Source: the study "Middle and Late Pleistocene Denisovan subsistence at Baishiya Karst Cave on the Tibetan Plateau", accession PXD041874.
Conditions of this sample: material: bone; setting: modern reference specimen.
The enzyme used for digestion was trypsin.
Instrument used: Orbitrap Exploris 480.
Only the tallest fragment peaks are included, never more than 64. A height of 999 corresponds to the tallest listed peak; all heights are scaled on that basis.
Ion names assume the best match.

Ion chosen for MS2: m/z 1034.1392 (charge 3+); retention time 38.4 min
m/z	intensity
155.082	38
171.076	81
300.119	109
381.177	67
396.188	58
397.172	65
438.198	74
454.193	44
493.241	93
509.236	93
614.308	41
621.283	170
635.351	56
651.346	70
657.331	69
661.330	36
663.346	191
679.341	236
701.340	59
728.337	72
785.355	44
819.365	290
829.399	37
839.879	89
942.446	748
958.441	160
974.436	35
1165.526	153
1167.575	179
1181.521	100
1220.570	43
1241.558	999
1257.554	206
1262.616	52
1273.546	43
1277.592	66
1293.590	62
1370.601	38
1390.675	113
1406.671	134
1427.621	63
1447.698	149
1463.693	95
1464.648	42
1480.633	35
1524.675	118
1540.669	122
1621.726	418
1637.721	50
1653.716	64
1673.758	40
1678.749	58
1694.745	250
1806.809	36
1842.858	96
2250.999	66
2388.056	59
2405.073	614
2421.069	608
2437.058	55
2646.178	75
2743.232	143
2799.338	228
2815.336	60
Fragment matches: 614.308: y(6) | 701.340: y(7) +S | 829.399: y(9) +GA | 942.446: y(10) +P(+15.99) | 1241.558: y(13) +P(+15.99)GE | 621.283: y(13)^2+ | 1370.601: y(14) +E | 1427.621: y(15) +G | 1540.669: y(16) +P(+15.99) | 1637.721: y(17) +P | 819.365: y(17)^2+ | 1694.745: y(18) +G | 679.341: b(8) | 1406.671: b(15) | 1463.693: b(16) +G | 661.330: b(8)-18 | 651.346: a(8) | 155.082: int GP | 171.076: int P(+15.99)G | 300.119: int P(+15.99)GE | 381.177: int P(+15.99)GPP(+15.99) | 396.188: int P(+15.99)GPQ | 397.172: int PP(+15.99)GE | 438.198: int P(+15.99)GPP(+15.99)G | 509.236: int P(+15.99)GPP(+15.99)GA
Top candidate: GLP(+15.99)GPP(+15.99)GAP(+15.99)GPQGFQGPP(+15.99)GEP(+15.99)GEP(+15.99)GASGPMGPR (long shot)
Neutral mass: 3099.396 Da